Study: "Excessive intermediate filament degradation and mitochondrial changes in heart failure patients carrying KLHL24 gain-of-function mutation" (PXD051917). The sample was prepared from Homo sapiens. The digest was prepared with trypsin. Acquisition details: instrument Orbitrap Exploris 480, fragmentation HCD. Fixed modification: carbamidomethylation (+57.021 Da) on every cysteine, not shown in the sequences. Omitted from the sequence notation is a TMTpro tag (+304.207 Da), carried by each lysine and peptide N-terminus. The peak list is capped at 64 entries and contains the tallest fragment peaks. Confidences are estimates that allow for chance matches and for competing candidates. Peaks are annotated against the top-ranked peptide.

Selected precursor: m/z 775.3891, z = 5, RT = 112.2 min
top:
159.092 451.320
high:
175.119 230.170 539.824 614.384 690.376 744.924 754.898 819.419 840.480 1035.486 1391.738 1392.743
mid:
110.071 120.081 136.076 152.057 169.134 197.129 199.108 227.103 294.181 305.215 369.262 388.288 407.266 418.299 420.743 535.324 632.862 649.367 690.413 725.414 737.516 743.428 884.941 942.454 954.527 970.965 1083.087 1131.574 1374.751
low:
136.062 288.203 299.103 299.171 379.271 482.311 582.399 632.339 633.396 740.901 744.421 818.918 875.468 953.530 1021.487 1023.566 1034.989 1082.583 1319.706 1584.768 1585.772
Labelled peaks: y1 451.320, y2 614.384, y3 743.428, y4 840.480, y4++ 420.743, y5 954.527, y6 1082.583, y10++ 744.924, b1 737.516, b1++ 369.262, b3++ 482.311, b4++ 539.824, b5++ 632.862, b6++ 690.376, b7++ 754.898, b8++ 819.419, b9++ 884.941, b10++ 942.454, b11++ 970.965, b12++ 1035.486, y3-H2O 725.414, y9-NH3 1374.751, int PV-CO 169.134, int PV 197.129, int PE-CO 199.108, int PE 227.103, int PPV 294.181, int PPVI 407.266, int PPVIQ 535.324, int PPVIQN 649.367, imm(Y) 136.076, imm(W) 159.092, whole tag 305.215
What it could be:
1) KPEDWDEEMDGEWEPPVIQNPEYK, 99%
Theoretical neutral mass: 3871.9073 Da; Precursor mass error: +0.5 ppm; Matched intensity: 70%; Cleavages seen: 18 of 23; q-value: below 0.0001